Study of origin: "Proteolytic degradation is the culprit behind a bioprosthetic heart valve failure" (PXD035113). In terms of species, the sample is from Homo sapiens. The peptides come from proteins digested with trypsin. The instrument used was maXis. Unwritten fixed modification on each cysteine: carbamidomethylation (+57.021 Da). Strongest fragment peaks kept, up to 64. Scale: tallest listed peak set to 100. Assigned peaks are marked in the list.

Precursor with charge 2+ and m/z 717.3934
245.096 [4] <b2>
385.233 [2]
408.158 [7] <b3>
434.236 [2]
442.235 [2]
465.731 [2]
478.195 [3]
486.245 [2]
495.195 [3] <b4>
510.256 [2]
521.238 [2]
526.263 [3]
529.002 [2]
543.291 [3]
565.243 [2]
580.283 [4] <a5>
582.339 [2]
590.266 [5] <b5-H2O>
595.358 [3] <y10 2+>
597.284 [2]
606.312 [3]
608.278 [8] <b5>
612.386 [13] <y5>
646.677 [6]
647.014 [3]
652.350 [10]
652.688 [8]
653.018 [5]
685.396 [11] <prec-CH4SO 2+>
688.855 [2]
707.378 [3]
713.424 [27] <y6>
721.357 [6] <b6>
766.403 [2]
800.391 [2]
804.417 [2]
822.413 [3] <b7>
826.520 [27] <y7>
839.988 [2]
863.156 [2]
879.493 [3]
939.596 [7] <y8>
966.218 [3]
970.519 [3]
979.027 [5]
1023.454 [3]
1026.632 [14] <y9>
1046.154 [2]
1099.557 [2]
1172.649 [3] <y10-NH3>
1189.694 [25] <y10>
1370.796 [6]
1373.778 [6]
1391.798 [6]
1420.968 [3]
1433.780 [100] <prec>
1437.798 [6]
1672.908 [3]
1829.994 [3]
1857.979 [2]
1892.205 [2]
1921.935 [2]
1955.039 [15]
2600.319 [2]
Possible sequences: {"PM[Oxidation]YSIITPNILR": 0.60, "P[Oxidation]MYSIITPNILR": 0.40}
These differ only in where the modification sits.
From protein: Complement C3 (C3, P01024) | Protein positions: 24-35